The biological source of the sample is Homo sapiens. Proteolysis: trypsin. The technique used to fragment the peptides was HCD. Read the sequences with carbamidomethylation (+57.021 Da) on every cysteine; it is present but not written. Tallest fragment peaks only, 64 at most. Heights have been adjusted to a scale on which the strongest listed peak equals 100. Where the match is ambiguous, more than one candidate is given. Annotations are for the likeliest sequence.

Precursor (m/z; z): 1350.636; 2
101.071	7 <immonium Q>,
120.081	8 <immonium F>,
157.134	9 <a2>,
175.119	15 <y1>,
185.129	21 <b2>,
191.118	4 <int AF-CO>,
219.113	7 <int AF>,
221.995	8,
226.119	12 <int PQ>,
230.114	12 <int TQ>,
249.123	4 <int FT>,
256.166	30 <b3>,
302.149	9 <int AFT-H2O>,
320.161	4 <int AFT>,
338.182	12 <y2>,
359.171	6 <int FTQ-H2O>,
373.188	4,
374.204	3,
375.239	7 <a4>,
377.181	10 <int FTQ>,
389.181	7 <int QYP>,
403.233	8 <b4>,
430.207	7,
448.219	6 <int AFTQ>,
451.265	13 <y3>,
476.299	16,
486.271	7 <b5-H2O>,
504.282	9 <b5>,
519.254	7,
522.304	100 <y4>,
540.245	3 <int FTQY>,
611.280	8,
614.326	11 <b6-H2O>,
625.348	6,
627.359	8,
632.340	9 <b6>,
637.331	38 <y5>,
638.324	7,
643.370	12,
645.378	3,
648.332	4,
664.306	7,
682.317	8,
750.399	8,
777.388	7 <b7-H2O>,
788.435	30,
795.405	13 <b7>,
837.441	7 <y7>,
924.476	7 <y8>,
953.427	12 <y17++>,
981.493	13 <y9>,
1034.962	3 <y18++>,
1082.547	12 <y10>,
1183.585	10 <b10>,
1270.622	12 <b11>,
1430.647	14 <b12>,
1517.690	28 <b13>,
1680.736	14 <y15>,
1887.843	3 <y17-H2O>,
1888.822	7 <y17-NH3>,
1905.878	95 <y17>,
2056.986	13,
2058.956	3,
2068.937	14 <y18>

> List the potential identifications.
AIAFTQYPQYSCSTTGSSLN(+0.98)AIYR
How sure: firm, 99%

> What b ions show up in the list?
b2, b3, b4, b5, b6, b7, b10, b11, b12 and b13.